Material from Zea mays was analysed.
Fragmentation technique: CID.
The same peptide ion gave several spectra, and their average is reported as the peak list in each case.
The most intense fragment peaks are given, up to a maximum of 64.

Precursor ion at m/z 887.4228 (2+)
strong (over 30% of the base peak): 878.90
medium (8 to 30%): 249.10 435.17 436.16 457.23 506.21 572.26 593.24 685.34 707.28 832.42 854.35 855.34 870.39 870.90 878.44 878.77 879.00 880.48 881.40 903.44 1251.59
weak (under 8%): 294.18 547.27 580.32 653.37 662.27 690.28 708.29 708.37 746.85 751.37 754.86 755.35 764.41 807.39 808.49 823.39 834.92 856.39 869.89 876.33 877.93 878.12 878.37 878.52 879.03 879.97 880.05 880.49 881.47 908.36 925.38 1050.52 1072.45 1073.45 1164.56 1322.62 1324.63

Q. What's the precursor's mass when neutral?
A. Taking the proton mass 1.00728 off the m/z and then multiplying by 2 gives 1772.831 Da.

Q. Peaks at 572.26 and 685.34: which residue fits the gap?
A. For a gap of 113.08, the match is leucine or isoleucine (L/I), with residue mass 113.08.

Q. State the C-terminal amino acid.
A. That is lysine (K).

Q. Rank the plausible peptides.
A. QHWASNFAFLDYFK
How sure: very high
Also possible: n/a

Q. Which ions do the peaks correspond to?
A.
m/z 878.90: prec-NH3++
m/z 435.17: b3-NH3+
m/z 506.21: b4-NH3+
m/z 593.24: b5-NH3+
m/z 572.26: y4+
m/z 249.10: b2-NH3+
m/z 832.42: y6+
m/z 854.35: b7-NH3+
m/z 685.34: y5+
m/z 707.28: b6-NH3+
m/z 1251.59: y10+
m/z 903.44: y7+
m/z 457.23: y3+
m/z 925.38: b8-NH3+
m/z 294.18: y2+
m/z 1322.62: y11+
m/z 1164.56: y9+
m/z 1050.52: y8+
m/z 708.29: b6-NH3+ isotope
m/z 754.86: y12++
m/z 1072.45: b9-NH3+
m/z 823.39: y13++